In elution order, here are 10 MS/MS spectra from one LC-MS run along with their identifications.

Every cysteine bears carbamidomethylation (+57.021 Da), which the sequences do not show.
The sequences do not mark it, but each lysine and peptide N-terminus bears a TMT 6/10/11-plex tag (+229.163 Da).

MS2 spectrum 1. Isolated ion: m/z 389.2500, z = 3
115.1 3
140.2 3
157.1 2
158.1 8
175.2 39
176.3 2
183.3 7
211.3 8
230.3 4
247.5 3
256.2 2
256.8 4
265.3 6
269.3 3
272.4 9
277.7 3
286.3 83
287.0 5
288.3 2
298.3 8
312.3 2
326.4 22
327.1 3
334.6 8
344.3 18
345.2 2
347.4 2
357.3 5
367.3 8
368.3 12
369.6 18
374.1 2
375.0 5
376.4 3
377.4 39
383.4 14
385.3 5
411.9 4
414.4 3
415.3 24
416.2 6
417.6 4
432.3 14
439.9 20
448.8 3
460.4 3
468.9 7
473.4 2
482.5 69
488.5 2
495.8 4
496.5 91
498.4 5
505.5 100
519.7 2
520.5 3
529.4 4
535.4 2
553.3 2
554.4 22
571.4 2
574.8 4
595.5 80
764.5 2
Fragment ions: 158.1 y1-NH3, 175.2 y1, 286.3 b3++, 288.3 y2, 298.3 y5++, 344.3 b1, 367.3 y3-H2O, 368.3 y3-NH3, 376.4 y6++, 383.4 parent-H2O+++, 385.3 y3, 411.9 y7++, 415.3 b2, 416.2 b2 isotope, 439.9 b6++, 496.5 b7++, 498.4 y4, 554.4 b3-NH3, 571.4 b3, 595.5 y5
Shortlist:
1. NARPLPLR 0.99
Precursor mass error: -1.1 ppm
Order not fixed by the main ion series: none

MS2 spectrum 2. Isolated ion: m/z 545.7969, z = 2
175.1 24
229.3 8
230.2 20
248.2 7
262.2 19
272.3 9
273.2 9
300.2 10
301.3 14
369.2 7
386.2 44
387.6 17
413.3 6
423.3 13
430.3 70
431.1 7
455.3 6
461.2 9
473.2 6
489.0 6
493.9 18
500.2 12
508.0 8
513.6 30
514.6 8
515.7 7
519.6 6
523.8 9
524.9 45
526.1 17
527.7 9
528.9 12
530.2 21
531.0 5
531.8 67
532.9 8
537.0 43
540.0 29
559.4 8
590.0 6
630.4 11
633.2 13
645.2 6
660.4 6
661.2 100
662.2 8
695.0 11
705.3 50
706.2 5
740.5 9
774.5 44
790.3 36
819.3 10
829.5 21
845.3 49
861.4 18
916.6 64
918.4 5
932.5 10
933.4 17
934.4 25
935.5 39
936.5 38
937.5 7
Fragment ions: 175.1 y1, 300.2 y3-NH3, 301.3 b1, 413.3 y4-NH3, 430.3 y4, 461.2 b2, 537.0 parent-H2O++, 559.4 y5, 630.4 y6, 661.2 b4, 662.2 b4 isotope, 774.5 b5, 790.3 y7, 845.3 b6, 916.6 b7
Shortlist:
1. ACAEIAAR 0.99
Precursor mass error: -1.0 ppm
Order not fixed by the main ion series: none

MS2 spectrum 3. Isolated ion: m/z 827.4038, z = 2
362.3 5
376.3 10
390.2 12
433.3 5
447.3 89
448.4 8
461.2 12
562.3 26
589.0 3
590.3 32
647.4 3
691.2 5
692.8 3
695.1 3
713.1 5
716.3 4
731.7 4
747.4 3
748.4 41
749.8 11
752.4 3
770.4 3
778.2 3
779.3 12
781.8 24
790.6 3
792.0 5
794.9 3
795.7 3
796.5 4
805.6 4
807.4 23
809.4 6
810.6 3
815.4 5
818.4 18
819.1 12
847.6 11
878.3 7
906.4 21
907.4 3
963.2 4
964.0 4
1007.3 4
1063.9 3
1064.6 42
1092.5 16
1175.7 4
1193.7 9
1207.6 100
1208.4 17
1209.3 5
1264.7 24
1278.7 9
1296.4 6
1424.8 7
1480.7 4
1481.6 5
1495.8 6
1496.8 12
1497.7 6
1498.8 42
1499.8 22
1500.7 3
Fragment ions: 362.3 a1, 376.3 y1, 390.2 b1, 433.3 a2, 447.3 y2, 448.4 y2 isotope, 461.2 b2, 562.3 y3 or a3, 590.3 b3, 647.4 b4, 748.4 y5, 779.3 a5, 807.4 b5, 818.4 parent-H2O++, 847.6 y6, 906.4 b6, 907.4 b6 isotope, 1064.6 y8, 1092.5 b8, 1175.7 y9-H2O, 1193.7 y9, 1207.6 b9, 1208.4 b9 isotope, 1264.7 y10, 1278.7 b10
Shortlist:
1. CAEGCVGEDAK 0.99
Precursor mass error: +1.6 ppm
Order not fixed by the main ion series: G7-E8

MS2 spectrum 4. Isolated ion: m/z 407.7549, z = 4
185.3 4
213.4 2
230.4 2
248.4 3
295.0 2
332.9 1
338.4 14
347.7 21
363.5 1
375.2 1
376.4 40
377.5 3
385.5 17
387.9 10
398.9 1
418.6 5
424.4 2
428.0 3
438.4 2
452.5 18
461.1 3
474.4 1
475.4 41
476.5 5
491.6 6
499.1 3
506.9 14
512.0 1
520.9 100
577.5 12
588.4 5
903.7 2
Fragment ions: 295.0 y3++, 376.4 y1, 377.5 y1 isotope, 452.5 b7++, 475.4 y2, 476.5 y2 isotope, 499.1 y7++, 520.9 b8++, 577.5 b9++, 588.4 y3
Shortlist:
1. M[Oxidation]AALLSAHLVK 0.99
Precursor mass error: +0.5 ppm
Order not fixed by the main ion series: M1-L4, L5-A7

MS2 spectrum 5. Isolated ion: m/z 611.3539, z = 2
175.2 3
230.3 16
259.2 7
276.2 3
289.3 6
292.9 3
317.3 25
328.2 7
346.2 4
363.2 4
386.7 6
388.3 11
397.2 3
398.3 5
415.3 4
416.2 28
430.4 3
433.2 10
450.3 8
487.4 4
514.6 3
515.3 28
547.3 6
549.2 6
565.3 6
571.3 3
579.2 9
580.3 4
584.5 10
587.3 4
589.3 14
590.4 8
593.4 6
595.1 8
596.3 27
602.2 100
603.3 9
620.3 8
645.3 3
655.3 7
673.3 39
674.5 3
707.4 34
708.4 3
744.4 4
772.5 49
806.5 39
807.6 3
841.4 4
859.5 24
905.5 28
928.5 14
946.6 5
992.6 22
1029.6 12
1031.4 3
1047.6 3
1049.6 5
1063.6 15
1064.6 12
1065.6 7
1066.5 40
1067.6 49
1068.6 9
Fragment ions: 175.2 y1, 259.2 y2-NH3, 276.2 y2, 289.3 a1, 317.3 b1, 346.2 y3-NH3, 363.2 y3, 388.3 a2, 398.3 b2-H2O, 416.2 b2, 433.2 y4-NH3, 450.3 y4, 487.4 a3, 515.3 b3, 549.2 y5, 602.2 parent-H2O++, 620.3 y6, 655.3 b5-H2O, 673.3 b5, 707.4 y7, 708.4 y7 isotope, 772.5 b6, 806.5 y8, 807.6 y8 isotope, 841.4 b7-H2O, 859.5 b7, 905.5 y9, 928.5 b8-H2O, 946.6 b8, 1029.6 b9-H2O, 1047.6 b9
Shortlist:
1. SVVSAVSSTR 0.99
Precursor mass error: +0.4 ppm
Order not fixed by the main ion series: none

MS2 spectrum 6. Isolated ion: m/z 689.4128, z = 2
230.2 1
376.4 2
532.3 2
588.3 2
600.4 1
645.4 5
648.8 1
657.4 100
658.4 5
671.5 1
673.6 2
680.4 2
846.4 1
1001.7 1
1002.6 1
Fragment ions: 376.4 y1, 532.3 y3, 645.4 y4, 1002.6 b7
Shortlist:
1. M[Oxidation]VQELGVK 0.90
Precursor mass error: +0.5 ppm
Order not fixed by the main ion series: M1-E4, G6-V7

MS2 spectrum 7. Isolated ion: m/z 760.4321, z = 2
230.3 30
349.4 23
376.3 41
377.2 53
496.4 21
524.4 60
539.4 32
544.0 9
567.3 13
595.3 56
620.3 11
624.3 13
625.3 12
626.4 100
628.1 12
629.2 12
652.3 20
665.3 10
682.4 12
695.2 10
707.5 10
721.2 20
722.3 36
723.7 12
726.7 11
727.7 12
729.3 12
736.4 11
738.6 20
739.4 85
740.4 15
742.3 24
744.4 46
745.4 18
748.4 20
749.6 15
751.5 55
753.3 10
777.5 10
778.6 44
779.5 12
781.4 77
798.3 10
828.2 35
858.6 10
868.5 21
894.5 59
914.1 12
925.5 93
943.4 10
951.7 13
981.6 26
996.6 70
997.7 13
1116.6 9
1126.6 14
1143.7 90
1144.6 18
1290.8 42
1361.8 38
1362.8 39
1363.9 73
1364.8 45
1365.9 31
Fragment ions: 349.4 a1, 376.3 y1, 377.2 b1, 496.4 a2, 524.4 b2, 539.4 y2, 567.3 a3, 595.3 b3, 626.4 y3, 652.3 b4, 739.4 y4, 740.4 y4 isotope, 751.5 parent-H2O++, 781.4 b5, 868.5 y5, 894.5 b6, 925.5 y6, 981.6 b7, 996.6 y7, 997.7 y7 isotope, 1116.6 a8, 1126.6 b8-H2O or y8-NH3, 1143.7 y8, 1144.6 b8
Shortlist:
1. FFAGEISYK 0.99
Precursor mass error: +0.5 ppm
Order not fixed by the main ion series: none

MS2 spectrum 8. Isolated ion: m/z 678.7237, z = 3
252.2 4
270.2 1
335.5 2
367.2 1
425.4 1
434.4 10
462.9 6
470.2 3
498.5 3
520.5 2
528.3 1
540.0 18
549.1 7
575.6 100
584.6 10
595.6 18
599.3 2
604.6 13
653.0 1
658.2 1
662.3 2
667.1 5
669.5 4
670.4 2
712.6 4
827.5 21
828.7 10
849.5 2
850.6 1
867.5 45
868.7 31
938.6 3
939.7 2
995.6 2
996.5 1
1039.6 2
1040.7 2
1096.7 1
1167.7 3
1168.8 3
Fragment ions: 335.5 y7++, 434.4 y9++, 462.9 b7++, 470.2 y10++, 498.5 b8++, 520.5 y11++, 540.0 b9-H2O++, 549.1 b9++, 575.6 b10-H2O++, 584.6 b10++, 595.6 y13-H2O++, 604.6 y13++, 669.5 y7, 670.4 y7 isotope, 712.6 b5, 827.5 b6, 828.7 b6 isotope, 867.5 y9, 868.7 y9 isotope, 938.6 y10, 939.7 y10 isotope, 1039.6 y11, 1096.7 b9, 1167.7 b10, 1168.8 b10 isotope
Shortlist:
1. GLQALDPATAPTPAALAAR 0.90
Precursor mass error: +1.0 ppm
Order not fixed by the main ion series: G1-L5, P11-T12, P13-R19

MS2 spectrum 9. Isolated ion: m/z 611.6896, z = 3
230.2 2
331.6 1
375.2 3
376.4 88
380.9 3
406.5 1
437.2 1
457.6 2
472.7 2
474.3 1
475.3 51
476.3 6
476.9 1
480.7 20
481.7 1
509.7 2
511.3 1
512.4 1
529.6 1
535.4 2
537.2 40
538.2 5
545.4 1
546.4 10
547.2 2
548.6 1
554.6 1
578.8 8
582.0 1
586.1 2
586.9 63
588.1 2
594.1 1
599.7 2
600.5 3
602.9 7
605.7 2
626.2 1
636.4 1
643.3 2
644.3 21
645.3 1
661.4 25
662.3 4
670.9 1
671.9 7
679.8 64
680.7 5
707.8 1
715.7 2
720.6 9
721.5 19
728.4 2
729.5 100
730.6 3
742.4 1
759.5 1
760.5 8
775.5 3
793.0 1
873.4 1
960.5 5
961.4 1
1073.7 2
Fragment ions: 376.4 y1, 380.9 y5++, 475.3 y2, 476.3 y2 isotope, 480.7 b7++, 537.2 b8++, 546.4 y3, 547.2 y3 isotope, 605.7 parent-H2O+++, 661.4 y4, 679.8 b11++, 720.6 b12-H2O++, 729.5 b12++, 760.5 y5, 775.5 b5, 960.5 b7, 961.4 b7 isotope, 1073.7 b8
Shortlist:
1. DM[Oxidation]GIINALVDAVK 0.99
Precursor mass error: -0.7 ppm
Order not fixed by the main ion series: D1-I5, N6-A7

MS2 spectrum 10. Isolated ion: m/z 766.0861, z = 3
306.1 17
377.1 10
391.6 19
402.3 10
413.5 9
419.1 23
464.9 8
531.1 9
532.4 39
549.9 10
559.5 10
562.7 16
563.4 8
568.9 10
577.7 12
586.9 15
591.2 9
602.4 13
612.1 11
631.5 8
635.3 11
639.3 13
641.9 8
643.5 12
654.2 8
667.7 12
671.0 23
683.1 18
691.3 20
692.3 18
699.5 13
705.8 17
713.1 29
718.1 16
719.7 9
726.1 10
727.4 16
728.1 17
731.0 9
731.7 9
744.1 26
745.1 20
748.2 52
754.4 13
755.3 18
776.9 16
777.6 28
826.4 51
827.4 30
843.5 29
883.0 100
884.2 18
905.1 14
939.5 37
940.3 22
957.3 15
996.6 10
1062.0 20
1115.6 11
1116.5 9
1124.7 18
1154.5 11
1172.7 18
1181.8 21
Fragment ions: 306.1 y2, 419.1 y3, 532.4 y4, 586.9 b10++, 635.3 b11++, 671.0 b12++, 691.3 y13++, 699.5 b5, 727.4 b13++ or y6-NH3, 776.9 b14++, 826.4 b15++, 843.5 y7, 883.0 b16++, 939.5 b17++, 1115.6 b9, 1116.5 b9 isotope, 1124.7 y10, 1172.7 b10, 1181.8 y11
Shortlist:
1. DDAPATDAEGPALVVLLLMR 0.99
Precursor mass error: +0.8 ppm
Order not fixed by the main ion series: D1-A5, T6-D7, A8-E9, M19-R20

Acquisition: The sample is from Paratrimastix pyriformis. Recorded for this sample: material: cells; tmt channels: differential centrifugation subcellular fractions (LOPIT). Digestion enzyme: trypsin. Peptides were fragmented with CID and the spectra were recorded on Orbitrap Fusion. Fragment tolerance: 0.5 m/z.